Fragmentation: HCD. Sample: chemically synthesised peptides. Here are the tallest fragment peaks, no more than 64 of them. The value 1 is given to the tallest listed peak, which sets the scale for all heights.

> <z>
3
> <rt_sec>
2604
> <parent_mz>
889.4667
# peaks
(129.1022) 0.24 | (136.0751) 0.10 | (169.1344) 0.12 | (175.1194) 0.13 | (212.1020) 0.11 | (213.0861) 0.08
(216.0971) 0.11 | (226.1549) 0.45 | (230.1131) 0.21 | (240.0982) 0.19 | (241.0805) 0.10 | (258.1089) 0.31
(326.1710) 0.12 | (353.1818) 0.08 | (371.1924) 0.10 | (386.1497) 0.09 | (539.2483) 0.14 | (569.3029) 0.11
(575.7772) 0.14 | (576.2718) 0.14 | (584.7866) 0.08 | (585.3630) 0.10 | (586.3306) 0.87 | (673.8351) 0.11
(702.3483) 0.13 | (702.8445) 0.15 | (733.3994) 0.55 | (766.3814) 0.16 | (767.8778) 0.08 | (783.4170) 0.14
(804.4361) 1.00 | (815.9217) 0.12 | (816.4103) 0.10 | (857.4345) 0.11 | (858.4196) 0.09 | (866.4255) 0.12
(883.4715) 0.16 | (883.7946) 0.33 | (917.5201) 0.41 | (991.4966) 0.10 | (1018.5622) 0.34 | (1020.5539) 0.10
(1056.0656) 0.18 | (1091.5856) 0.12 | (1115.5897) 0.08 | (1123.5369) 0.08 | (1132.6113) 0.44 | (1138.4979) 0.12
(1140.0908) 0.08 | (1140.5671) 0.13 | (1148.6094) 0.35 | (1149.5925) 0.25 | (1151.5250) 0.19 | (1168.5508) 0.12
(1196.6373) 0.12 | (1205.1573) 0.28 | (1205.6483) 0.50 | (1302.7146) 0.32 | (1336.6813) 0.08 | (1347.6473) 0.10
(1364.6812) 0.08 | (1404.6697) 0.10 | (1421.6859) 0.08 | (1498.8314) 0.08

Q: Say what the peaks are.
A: 175.12 y1 | 216.10 int. NT | 230.11 a2 | 240.10 b2-H2O | 241.08 b2-NH3 | 258.11 b2 | 353.18 b3-H2O | 371.19 b3 | 386.15 int. PQC(+57.02) | 539.25 b5-NH3 | 569.30 y5-NH3 | 575.78 b10-H2O^2 | 576.27 b10-NH3^2 | 584.79 b10^2 | 586.33 y5 | 673.84 b12-H2O^2 | 702.35 b13-H2O^2 | 702.84 b13-NH3^2 | 733.40 y6 | 766.38 b7-NH3 | 783.42 b7 | 804.44 y7 | 815.92 b15-H2O^2 | 816.41 b15-NH3^2 | 866.43 b16-H2O^2 | 883.47 parent-H2O^3 | 883.79 parent-NH3^3 | 917.52 y8 | 991.50 b9-NH3 | 1018.56 y9 | 1020.55 y18^2 | 1056.07 y19^2 | 1091.59 y20^2 | 1115.59 y10-NH3 | 1132.61 y10 | 1140.09 y21-NH3^2 | 1148.61 y21^2 | 1151.53 b10-NH3 | 1168.55 b10 | 1196.64 y22-NH3^2 | 1205.16 y22^2 | 1302.71 y12 | 1336.68 a12 | 1347.65 b12-NH3 | 1364.68 b12 | 1404.67 b13-NH3 | 1421.69 b13 | 1498.83 y14

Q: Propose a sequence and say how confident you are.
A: QEINAARPQC(+57.02)PVGLNTLAFPSINR (prob. 99%)

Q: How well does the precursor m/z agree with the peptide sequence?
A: m/z calculated: 889.4659. Resulting error: +0.9 ppm.

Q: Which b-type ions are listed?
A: b2, b3, b7, b10, b12 and b13.

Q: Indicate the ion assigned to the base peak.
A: The annotation at m/z 804.4361 is y7, which stands for the last 7 residues (AFPSINR), charge 1+.